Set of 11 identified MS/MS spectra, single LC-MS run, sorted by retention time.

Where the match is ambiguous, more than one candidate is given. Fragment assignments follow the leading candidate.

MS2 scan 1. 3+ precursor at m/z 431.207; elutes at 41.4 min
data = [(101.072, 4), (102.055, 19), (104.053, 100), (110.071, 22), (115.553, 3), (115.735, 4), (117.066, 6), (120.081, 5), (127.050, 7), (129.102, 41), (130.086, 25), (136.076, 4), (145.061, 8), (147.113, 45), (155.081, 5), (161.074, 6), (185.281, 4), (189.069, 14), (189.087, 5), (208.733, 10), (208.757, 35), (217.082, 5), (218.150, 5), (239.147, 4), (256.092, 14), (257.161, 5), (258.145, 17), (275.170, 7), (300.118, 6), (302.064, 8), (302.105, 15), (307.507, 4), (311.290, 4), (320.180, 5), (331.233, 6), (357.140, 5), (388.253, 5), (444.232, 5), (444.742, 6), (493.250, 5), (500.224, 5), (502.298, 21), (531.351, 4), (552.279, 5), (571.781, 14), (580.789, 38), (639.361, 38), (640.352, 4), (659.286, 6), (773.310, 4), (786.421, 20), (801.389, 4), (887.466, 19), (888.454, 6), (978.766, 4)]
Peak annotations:
147.113 y1
275.170 y2
388.253 y3
502.298 y4
639.361 y5
320.180 y5++
786.421 y6
887.466 y7
444.232 y7++
552.279 y9++
580.789 y10++
189.069 b2
129.102 y1-H2O
130.086 y1-NH3
257.161 y2-H2O
258.145 y2-NH3
571.781 y10-H2O++
500.224 b9-H2O++
161.074 a2
117.066 int(GS-CO)
127.050 int(GS-H2O)
145.061 int(GS)
189.087 int(SE-CO)
217.082 int(SE)
493.250 int(HNLQ)
101.072 Q immonium
102.055 E immonium
104.053 M immonium
110.071 H immonium
120.081 F immonium
Call: MGSETFHNLQK (almost certain, 99%)
Cleavages seen: 9 of 10; Protein match: Enolase (eno, A0A3S6QN75); Protein positions: 181-191; Taxon: Liquorilactobacillus hordei; Stretches of unproven order: S3-E4

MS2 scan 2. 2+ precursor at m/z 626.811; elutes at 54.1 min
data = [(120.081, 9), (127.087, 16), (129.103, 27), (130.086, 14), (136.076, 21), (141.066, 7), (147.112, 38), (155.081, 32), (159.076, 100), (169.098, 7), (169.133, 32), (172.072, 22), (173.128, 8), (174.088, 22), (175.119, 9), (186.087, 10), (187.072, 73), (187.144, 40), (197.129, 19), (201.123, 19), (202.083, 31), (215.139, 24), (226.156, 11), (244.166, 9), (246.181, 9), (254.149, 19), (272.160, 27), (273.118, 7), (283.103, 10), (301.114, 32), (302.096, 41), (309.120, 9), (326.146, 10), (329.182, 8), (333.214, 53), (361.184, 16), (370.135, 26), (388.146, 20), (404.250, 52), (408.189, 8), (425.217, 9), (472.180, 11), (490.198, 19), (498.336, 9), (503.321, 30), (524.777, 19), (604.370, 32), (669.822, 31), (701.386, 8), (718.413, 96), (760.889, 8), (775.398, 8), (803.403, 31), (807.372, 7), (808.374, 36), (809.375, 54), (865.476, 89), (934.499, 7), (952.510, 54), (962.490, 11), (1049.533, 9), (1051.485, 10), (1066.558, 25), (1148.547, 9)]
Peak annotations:
147.112 y1
246.181 y2
333.214 y3
404.250 y4
503.321 y5
604.370 y6
718.413 y7
865.476 y8
952.510 y9
1066.558 y10
187.072 b2
301.114 b3
388.146 b4
129.103 y1-H2O
130.086 y1-NH3
701.386 y7-NH3
934.499 y9-H2O
1049.533 y10-NH3
524.777 y10-H2O++
283.103 b3-H2O
370.135 b4-H2O
159.076 a2
273.118 a3
173.128 int(TV-CO)
174.088 int(NS-CO)
186.087 int(AN)
201.123 int(TV)
202.083 int(NS)
254.149 int(TVA-H2O)
272.160 int(TVA)
120.081 F immonium
Call: DANSFNTVASVK (almost certain, 99%)
Cleavages seen: 10 of 11; Protein match: Glutamate ABC transporter substrate-binding protein (BSQ49_08930, A0A3Q8CT92); Protein positions: 141-152; Taxon: Liquorilactobacillus hordei; Stretches of unproven order: D1-A2

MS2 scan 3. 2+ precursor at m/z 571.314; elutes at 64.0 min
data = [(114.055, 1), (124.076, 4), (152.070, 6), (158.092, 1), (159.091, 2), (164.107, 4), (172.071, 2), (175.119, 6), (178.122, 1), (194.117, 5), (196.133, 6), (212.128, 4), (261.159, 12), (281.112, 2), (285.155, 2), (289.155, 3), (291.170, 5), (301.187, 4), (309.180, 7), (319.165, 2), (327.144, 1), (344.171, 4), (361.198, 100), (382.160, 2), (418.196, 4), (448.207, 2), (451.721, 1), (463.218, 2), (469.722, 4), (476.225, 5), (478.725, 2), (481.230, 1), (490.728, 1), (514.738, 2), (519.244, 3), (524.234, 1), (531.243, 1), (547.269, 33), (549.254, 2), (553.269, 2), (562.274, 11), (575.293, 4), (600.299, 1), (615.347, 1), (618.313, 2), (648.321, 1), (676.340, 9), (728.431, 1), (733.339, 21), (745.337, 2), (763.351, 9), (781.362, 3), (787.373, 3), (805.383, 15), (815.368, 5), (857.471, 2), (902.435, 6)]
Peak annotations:
301.187 y3
615.347 y6
728.431 y7
857.471 y8
172.071 b2
285.155 b3
Call: NGLEISNLPGK (highly likely, 90%)
Cleavages seen: 5 of 10; Stretches of unproven order: N1-G2, S6-L8, P9-K11

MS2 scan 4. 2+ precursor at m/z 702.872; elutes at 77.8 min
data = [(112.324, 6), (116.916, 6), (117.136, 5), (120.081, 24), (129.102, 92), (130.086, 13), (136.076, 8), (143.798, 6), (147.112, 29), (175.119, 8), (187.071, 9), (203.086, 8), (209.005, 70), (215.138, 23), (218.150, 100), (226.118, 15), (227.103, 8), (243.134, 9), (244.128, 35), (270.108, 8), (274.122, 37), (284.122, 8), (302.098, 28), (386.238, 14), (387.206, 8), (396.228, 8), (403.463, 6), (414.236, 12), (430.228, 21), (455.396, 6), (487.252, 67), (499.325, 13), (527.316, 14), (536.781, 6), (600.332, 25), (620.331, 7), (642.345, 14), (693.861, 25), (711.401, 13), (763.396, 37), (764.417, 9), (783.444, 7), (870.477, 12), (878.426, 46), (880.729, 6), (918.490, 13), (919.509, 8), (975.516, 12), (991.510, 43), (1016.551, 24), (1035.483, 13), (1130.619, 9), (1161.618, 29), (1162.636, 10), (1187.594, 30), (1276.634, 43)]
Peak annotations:
147.112 y1
218.150 y2
430.228 y4
487.252 y5
600.332 y6
763.396 y7
878.426 y8
991.510 y9
1161.618 y11
1276.634 y12
244.128 b2
414.236 b4
527.316 b5
642.345 b6
918.490 b8
975.516 b9
536.781 b10++
1187.594 b11
129.102 y1-H2O
130.086 y1-NH3
226.118 b2-H2O
227.103 b2-NH3
284.122 b3-NH3
396.228 b4-H2O
386.238 a4
499.325 a5
693.861 precursor-H2O++
187.071 int(DA)
270.108 int(GPD)
136.076 Y immonium
Call: KDGILDYLGPDAK (almost certain, 99%)
Cleavages seen: 11 of 12; Protein match: S-adenosylmethionine synthase (metK, A0A3Q8CXU8); Protein positions: 164-176; Taxon: Liquorilactobacillus hordei; Stretches of unproven order: G3-I4

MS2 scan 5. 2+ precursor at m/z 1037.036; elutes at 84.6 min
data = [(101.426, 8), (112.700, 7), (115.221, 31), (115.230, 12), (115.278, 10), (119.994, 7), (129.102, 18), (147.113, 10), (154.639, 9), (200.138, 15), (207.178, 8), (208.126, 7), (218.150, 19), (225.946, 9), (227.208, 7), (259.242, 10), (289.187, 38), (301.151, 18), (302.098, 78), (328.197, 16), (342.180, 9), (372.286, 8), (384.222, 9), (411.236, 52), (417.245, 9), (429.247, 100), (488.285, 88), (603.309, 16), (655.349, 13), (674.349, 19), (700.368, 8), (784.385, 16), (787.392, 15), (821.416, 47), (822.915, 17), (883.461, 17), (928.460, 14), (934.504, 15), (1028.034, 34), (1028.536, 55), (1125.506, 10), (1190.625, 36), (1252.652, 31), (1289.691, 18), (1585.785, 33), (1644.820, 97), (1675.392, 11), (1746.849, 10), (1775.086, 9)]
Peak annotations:
147.113 y1
218.150 y2
289.187 y3
417.245 y4
488.285 y5
603.309 y6
674.349 y7
821.416 y8
934.504 y9
1190.625 y11
1289.691 y12
1644.820 y15
822.915 y15++
200.138 b2
328.197 b3
429.247 b4
655.349 b6
784.385 b7
883.461 b8
1252.652 b11
700.368 b12++
1585.785 b14
928.460 b17++
129.102 y1-H2O
411.236 b4-H2O
1028.034 precursor-H2O++
1028.536 precursor-NH3++
301.151 int(AQT)
342.180 int(AQAA)
Call: KAQTPEEVQQLFADAQAAK (almost certain, 99%)
Cleavages seen: 15 of 18; Protein match: PTS fructose transporter subunit IIC (BSQ49_00330, A0A3Q8CXR2); Protein positions: 135-153; Taxon: Liquorilactobacillus hordei; Stretches of unproven order: K1-A2, P5-E6

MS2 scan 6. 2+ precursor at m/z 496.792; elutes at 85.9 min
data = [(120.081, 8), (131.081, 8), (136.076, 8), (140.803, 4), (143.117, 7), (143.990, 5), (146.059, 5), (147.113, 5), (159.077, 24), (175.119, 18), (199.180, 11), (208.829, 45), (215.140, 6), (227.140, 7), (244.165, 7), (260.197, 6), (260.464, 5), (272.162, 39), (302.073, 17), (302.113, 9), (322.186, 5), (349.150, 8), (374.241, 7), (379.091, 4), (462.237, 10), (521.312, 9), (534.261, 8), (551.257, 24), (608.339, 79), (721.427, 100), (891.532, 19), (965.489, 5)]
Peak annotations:
147.113 y1
260.197 y2
374.241 y3
521.312 y4
608.339 y5
721.427 y6
891.532 y8
159.077 b2
272.162 b3
131.081 a2
244.165 a3
349.150 int(SFN)
462.237 int(ISFN)
120.081 F immonium
Call: TGIISFNLK (almost certain, 99%)
Cleavages seen: 8 of 8; Protein match: Cysteine desulfurase (BSQ49_06975, A0A3Q8CKE9); Protein positions: 334-342; Taxon: Liquorilactobacillus hordei; Stretches of unproven order: none

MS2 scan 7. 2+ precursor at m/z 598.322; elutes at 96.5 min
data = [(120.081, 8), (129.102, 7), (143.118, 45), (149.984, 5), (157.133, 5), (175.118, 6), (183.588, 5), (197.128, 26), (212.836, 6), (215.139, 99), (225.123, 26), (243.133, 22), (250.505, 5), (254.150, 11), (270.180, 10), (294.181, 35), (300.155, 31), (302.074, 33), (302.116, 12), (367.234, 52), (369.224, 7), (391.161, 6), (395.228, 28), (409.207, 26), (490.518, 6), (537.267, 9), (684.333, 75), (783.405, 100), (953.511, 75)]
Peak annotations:
294.181 y2
409.207 y3
537.267 y4
684.333 y5
783.405 y6
953.511 y8
243.133 b2
300.155 b3
129.102 y1-H2O
225.123 b2-H2O
395.228 b4-H2O
215.139 a2
270.180 int(GIV)
391.161 int(FQD)
120.081 F immonium
Call: ELGIVFQDFK (almost certain, 99%)
Cleavages seen: 7 of 9; Stretches of unproven order: E1-L2, F9-K10

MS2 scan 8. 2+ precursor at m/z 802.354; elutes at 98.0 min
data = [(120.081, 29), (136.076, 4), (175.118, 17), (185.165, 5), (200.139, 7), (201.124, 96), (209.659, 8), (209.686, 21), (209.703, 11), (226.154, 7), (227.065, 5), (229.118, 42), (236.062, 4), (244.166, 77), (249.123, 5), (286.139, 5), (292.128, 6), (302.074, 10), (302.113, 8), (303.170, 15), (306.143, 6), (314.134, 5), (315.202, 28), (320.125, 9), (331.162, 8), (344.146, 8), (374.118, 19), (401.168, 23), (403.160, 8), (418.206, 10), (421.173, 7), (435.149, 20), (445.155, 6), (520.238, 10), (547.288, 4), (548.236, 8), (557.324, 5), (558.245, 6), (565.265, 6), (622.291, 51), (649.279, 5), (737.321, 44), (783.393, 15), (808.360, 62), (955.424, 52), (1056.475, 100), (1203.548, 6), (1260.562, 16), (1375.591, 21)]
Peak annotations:
175.118 y1
418.206 y3
565.265 y4
622.291 y5
737.321 y6
808.360 y7
955.424 y8
1056.475 y9
1203.548 y10
1260.562 y11
1375.591 y12
229.118 b2
344.146 b3
401.168 b4
548.236 b5
649.279 b6
201.124 a2
520.238 a5
249.123 int(FT)
286.139 int(IDG)
306.143 int(GFT)
320.125 int(DGF)
421.173 int(DGFT)
120.081 F immonium
Call: DIDGFTFADGFNER (almost certain, 99%)
Cleavages seen: 11 of 13; Protein match: Choloylglycine hydrolase (BSQ49_09490, A0A3S6QQM5); Protein positions: 60-73; Taxon: Liquorilactobacillus hordei; Stretches of unproven order: D1-I2, N12-E13

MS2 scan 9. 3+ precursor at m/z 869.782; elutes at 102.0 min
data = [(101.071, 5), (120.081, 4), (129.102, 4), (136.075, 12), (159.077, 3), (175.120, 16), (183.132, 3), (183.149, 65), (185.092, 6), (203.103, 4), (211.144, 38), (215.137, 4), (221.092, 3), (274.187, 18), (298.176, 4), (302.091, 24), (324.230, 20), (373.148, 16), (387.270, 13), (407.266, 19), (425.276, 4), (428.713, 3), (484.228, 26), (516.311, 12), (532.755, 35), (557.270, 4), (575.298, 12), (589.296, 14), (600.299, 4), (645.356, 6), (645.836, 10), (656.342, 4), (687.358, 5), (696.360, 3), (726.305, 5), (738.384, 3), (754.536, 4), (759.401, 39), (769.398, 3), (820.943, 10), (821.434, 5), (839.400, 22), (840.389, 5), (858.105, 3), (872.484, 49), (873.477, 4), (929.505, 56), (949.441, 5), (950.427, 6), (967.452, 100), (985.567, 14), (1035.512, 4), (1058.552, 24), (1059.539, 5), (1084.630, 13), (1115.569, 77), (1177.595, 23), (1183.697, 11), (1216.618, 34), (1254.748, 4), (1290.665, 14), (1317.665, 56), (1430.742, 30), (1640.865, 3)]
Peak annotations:
175.120 y1
274.187 y2
387.270 y3
516.311 y4
645.356 y5
759.401 y6
872.484 y7
929.505 y8
1058.552 y9
1115.569 y10
1216.618 y11
1317.665 y12
1430.742 y13
1640.865 y15
820.943 y15++
221.092 b2
726.305 b6
839.400 b7
967.452 b8
484.228 b8++
532.755 b9++
1177.595 b10
589.296 b10++
1290.665 b11
645.836 b11++
696.360 b12++
600.299 y11-NH3++
949.441 b8-H2O
950.427 b8-NH3
687.358 b12-H2O++
738.384 b13-NH3++
159.077 int(TG)
183.149 int(PI-CO)
185.092 int(TT-H2O)
203.103 int(TT)
211.144 int(PI)
215.137 int(LT)
324.230 int(PIL)
425.276 int(PILT)
101.071 Q immonium
120.081 F immonium
136.075 Y immonium
Call: YGFKDDIQPILTTGEGLNEEIVR (almost certain, 99%)
Cleavages seen: 18 of 22; Protein match: Fe-S cluster assembly protein SufB (BSQ49_06965, A0A3Q8C9R6); Protein positions: 15-37; Taxon: Liquorilactobacillus hordei; Stretches of unproven order: Y1-G2, F3-D6

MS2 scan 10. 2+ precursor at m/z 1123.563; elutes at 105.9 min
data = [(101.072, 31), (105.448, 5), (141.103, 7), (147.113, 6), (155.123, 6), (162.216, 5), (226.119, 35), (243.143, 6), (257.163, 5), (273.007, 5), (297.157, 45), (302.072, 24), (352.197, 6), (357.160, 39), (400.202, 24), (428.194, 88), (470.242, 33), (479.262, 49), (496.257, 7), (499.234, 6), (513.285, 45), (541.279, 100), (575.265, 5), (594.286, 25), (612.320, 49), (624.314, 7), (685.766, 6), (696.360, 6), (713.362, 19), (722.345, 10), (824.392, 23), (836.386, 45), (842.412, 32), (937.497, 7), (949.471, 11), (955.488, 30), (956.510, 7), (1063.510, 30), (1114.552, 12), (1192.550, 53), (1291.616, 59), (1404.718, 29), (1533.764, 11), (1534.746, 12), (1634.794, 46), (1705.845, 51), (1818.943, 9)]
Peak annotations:
147.113 y1
479.262 y4
594.286 y5
722.345 y6
836.386 y7
949.471 y8
1063.510 y9
1192.550 y10
1291.616 y11
1404.718 y12
1533.764 y13
1634.794 y14
1705.845 y15
1818.943 y16
297.157 b3
428.194 b4
541.279 b5
612.320 b6
713.362 b7
842.412 b8
955.488 b9
824.392 b8-H2O
937.497 b9-H2O
141.103 a2
400.202 a4
513.285 a5
1114.552 precursor-H2O++
226.119 int(PQ)
357.160 int(PQM)
470.242 int(PQMI)
101.072 Q immonium
Call: APQMIATEIVENINQDGFQK (almost certain, 99%)
Cleavages seen: 15 of 19; Protein match: Arginine--tRNA ligase (argS, A0A3S6QN44); Protein positions: 53-72; Taxon: Liquorilactobacillus hordei; Stretches of unproven order: A1-Q3, G17-Q19

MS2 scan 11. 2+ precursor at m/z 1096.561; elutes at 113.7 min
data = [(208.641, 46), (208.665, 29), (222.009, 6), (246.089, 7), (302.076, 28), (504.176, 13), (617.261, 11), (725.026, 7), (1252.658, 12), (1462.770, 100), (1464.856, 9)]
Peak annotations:
1252.658 y12
1462.770 y14
246.089 b2
504.176 b4
617.261 b5
Call: MNEELLPLGSVVYLEEGTAK (highly likely, 90%)
Cleavages seen: 5 of 19; Protein match: DUF4176 domain-containing protein (BSQ49_01780, A0A3S6QN62); Protein positions: 1-20; Taxon: Liquorilactobacillus hordei; Stretches of unproven order: M1-N2, P7-L8, G9-K20

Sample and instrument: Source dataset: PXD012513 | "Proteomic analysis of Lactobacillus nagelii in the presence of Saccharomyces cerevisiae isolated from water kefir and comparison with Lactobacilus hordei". Recorded for this sample: organism: Liquorilactobacillus hordei; strain: TMW 1.1822; material: whole culture cells; treatment: none (single culture); time: 10 hour; medium: water kefir medium. Protein cleavage by trypsin. Mass spectrometer Q Exactive HF, fragmentation HCD.